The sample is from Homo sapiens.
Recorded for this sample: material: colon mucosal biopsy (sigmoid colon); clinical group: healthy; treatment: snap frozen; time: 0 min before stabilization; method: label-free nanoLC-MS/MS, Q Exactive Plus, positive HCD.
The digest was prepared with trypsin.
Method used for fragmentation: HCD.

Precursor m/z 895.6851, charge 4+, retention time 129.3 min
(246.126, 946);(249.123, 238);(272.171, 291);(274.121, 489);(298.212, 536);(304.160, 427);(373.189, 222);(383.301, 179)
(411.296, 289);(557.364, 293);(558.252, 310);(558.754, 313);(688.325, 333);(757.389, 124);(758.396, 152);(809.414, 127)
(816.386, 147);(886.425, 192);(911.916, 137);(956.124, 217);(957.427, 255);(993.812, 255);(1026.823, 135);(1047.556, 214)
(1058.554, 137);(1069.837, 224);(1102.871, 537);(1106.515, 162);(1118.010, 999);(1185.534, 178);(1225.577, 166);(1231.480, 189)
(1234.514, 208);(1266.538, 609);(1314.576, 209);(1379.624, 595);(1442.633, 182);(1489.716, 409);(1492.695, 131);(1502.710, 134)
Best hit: C[+57.0215]IVEVISDTLSKPSPMPVSQEC[+57.0215]FETLRGDER
Est. probability: 0.90
Elemental formula: C151H247N41O53S3; Theoretical neutral mass: 3578.7055 Da; Precursor mass error: +1.6 ppm; Matched intensity: 40%; Source protein: Chromogranin-A (CHGA, P10645); Species: Homo sapiens; Measured neutral mass: 3578.711 Da; Order taken from the database: C1-I2, S7-L10, S11-K12, P13-M16, P17-D29, E30-R31
Matched peaks: 304.160 y2, 911.916 y15++, 1118.010 y19++, 1225.577 y21++, 956.124 y25+++, 993.812 y26+++, 1026.823 y27+++, 1069.837 y28+++, 1102.871 y29+++, 274.121 b2, 373.189 b3, 246.126 a2